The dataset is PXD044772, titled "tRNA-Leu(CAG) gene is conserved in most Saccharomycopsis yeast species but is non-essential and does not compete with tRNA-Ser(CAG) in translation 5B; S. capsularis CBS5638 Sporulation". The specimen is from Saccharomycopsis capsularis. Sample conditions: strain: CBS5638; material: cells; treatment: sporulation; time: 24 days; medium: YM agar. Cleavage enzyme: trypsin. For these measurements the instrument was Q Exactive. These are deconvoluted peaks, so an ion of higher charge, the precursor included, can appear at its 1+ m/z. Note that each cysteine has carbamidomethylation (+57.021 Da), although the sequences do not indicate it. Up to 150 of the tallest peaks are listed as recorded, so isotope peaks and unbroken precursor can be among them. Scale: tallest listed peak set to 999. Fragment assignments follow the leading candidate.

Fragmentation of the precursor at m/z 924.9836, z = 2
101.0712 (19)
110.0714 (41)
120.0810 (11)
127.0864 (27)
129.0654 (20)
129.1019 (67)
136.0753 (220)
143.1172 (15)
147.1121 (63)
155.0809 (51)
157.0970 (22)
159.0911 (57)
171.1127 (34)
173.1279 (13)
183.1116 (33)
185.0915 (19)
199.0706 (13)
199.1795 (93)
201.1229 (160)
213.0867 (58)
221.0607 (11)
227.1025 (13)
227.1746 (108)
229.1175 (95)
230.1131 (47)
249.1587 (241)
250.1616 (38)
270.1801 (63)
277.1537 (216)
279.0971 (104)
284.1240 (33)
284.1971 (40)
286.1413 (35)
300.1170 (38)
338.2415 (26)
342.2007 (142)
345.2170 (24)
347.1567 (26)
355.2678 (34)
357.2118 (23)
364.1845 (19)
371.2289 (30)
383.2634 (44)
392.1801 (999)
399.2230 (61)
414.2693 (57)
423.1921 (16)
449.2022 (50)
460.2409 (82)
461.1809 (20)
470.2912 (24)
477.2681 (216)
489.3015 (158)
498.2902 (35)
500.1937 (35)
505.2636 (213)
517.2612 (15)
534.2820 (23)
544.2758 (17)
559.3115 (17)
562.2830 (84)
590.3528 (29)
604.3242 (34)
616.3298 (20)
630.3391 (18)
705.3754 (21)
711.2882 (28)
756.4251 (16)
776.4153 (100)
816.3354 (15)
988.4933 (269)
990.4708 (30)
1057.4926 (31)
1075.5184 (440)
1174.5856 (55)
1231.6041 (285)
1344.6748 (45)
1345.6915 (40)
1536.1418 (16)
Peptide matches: no peptide assigned
Observed mass: 1847.953 Da